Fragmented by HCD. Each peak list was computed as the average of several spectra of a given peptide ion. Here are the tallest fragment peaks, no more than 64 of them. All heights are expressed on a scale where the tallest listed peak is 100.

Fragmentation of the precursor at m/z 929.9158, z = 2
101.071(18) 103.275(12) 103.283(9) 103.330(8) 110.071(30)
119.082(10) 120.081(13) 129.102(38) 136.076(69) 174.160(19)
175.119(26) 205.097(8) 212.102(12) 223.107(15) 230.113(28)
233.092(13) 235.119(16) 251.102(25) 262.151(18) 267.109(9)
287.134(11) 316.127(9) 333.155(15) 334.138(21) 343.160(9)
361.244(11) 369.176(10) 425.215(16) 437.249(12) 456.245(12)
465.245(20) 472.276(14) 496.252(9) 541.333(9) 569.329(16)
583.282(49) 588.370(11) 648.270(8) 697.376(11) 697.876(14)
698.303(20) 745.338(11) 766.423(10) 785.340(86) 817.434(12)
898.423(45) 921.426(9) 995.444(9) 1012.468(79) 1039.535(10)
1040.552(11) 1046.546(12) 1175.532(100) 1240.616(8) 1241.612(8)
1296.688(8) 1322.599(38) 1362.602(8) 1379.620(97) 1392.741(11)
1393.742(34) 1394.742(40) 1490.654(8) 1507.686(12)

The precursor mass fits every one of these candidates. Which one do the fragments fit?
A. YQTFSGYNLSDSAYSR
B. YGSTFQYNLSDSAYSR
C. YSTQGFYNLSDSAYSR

YSTQGFYNLSDSAYSR (C). Ion matches (b and y): 10 for A, 10 for B and 14 for C.

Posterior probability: 99%
Peaks accounted for: {"175.119": "y1", "262.151": "y2", "425.215": "y3", "496.252": "y4", "583.282": "y5", "698.303": "y6", "785.340": "y7", "898.423": "y8", "1012.468": "y9", "1175.532": "y10", "1322.599": "y11", "1379.620": "y12", "1507.686": "y13", "251.102": "b2", "995.444": "y9-NH3", "1362.602": "y12-NH3", "1490.654": "y13-NH3", "745.338": "y13-H2O++", "233.092": "b2-H2O", "334.138": "b3-H2O", "223.107": "a2", "205.097": "GF internal", "212.102": "TQ-H2O internal", "230.113": "TQ internal", "287.134": "TQG internal", "333.155": "QGF internal", "101.071": "Q immonium", "120.081": "F immonium", "136.076": "Y immonium"}